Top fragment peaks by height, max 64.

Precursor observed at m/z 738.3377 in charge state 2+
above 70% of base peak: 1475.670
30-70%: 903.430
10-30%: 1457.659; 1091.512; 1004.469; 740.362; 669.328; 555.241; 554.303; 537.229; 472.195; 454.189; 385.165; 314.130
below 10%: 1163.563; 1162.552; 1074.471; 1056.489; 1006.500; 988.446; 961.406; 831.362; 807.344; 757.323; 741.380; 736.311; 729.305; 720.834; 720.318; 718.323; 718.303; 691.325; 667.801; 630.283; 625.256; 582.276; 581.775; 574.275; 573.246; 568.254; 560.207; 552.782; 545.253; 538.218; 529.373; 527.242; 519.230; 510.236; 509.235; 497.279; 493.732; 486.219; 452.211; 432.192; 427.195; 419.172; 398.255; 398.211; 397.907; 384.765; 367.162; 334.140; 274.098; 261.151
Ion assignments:
261.151  y2 +NK
398.211  y3 +H
497.279  y4 +V
554.303  y5 +G
669.328  y6 +D
740.362  y7 +A
903.430  y8 +Y
452.211  y8^2+
1004.469  y9 +T
1091.512  y10 +S
1162.552  y11 +A
581.775  y11^2+
667.801  y13^2+ +GD
314.130  b3 +[+27.9949]-LGD
385.165  b4 +A
472.195  b5 +S
573.246  b6 +T
736.311  b7 +Y
807.344  b8 +A
493.732  y9-18^2+
1074.471  y10-17
630.283  y12-18^2+
367.162  b4-18
454.189  b5-18
555.241  b6-18
718.303  b7-18
961.406  b10-18
545.253  a6
1475.670  precursor
1163.563  y11 M+1
Candidate peptides:
1. [+27.9949]-LGDASTYADGVHNK | 0.90
PTMs: formylation on the N-terminus | Chemical formula: C62H94N18O24 | Cleavages seen: 11 of 13 | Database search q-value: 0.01 | Protein match: Apolipoprotein A-IV (Apoa4, P06728) | Residues: 66-79 | Protein's organism: Mus musculus

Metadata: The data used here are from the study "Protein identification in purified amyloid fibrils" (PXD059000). organism=Mus musculus. Sample details: health: AL amyloidosis; material: heart; extract: purified amyloid fibrils. Protein cleavage by trypsin. The mass spectrometer was timsTOF Pro 2.